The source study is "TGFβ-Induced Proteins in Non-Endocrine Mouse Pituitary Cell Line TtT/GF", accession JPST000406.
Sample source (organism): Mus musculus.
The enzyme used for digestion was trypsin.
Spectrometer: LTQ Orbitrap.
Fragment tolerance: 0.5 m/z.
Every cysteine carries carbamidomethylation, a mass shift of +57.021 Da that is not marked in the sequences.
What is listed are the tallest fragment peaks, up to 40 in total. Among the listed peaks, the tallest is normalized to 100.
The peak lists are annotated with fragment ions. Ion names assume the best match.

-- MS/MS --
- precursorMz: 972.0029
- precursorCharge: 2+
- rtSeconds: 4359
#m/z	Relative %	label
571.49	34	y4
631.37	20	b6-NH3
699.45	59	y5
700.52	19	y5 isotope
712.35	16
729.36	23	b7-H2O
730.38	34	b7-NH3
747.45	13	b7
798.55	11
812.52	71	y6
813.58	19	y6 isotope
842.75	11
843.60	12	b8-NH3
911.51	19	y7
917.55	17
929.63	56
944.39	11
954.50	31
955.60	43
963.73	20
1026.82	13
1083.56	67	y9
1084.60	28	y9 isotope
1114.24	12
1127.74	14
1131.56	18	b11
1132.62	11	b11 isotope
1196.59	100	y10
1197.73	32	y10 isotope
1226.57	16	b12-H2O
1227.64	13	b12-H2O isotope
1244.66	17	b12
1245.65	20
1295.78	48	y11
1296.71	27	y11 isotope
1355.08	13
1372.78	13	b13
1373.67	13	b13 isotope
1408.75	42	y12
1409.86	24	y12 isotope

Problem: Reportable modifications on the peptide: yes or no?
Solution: Yes, specifically a heavy SILAC label on R17.

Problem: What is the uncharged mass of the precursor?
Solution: Take the m/z, subtract 1.00728, multiply what remains by 2, and you get 1941.991 Da.

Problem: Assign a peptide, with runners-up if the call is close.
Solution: TYGNVLVLDGVIQCTER[+6.0201]
Probability correct: 0.98